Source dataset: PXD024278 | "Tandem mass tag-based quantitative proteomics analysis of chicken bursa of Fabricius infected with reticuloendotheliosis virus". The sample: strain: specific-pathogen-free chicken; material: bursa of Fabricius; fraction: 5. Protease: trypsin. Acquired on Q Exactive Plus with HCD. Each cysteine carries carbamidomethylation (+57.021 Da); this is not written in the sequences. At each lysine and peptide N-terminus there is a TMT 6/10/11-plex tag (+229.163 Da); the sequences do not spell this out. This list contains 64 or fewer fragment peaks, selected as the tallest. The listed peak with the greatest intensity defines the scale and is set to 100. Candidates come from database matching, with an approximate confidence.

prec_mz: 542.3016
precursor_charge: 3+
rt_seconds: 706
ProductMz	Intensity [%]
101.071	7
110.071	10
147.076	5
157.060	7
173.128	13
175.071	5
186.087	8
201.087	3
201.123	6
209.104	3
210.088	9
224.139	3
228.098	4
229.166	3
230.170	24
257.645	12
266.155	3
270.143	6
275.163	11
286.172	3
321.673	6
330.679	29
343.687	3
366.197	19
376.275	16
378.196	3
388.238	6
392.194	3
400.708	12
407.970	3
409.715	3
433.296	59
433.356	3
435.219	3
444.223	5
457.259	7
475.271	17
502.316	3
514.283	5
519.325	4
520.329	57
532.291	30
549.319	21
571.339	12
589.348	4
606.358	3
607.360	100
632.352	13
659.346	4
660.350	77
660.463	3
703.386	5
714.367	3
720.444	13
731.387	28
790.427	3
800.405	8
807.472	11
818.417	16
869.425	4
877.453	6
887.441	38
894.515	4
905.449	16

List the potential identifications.
1. GTSGQASSLSSGK	0.99

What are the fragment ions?
607.360 = y(4), 660.350 = b(5), 433.296 = y(2), 520.329 = y(3), 887.441 = b(8)-H2O, 532.291 = b(4), 731.387 = b(6), 230.170 = tag ion, 475.271 = b(3), 376.275 = y(1), 905.449 = b(8), 818.417 = b(7), 720.444 = y(5), 632.352 = a(5), 173.128 = SL-CO internal, 807.472 = y(6), 186.087 = GQ internal, 800.405 = b(7)-H2O, 101.071 = immonium Q, 157.060 = SS-H2O internal, 457.259 = b(3)-H2O, 201.123 = SL internal, 877.453 = a(8), 388.238 = b(2), 175.071 = SS internal, 514.283 = b(4)-H2O, 147.076 = SS-CO internal, 589.348 = y(4)-H2O, 894.515 = y(7), 790.427 = a(7), 714.367 = b(6)-NH3, 502.316 = y(3)-H2O

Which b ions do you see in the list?
b2, b3, b4, b5, b6, b7 and b8.

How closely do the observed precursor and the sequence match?
The theoretical value, m/z 542.3017, yields a relative error of -0.2 ppm.